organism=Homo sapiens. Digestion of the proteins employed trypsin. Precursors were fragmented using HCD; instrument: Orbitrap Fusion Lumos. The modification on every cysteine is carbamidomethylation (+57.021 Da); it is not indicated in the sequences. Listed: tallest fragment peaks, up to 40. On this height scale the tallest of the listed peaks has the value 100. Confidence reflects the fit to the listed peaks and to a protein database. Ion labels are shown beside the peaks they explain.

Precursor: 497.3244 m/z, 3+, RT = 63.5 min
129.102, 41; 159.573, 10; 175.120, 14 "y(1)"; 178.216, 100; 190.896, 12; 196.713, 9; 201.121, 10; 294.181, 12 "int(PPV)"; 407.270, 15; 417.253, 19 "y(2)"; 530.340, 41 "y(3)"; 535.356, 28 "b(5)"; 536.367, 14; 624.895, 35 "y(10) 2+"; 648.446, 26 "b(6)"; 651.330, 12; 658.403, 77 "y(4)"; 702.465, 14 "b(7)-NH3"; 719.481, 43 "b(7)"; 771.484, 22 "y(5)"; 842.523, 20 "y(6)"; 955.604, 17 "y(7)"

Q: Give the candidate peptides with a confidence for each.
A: KLPPVLAIQLK(gg)R
Match confidence: high, 99%

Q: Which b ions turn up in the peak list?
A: b5, b6 and b7.

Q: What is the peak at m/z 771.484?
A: Ion: y(5). m/z: 771.484. Corresponds to the last 5 residues (IQLKR), charge 1+.

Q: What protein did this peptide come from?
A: Ubiquitin carboxyl-terminal hydrolase 9X (USP9X, Q93008), residues 1788 to 1799.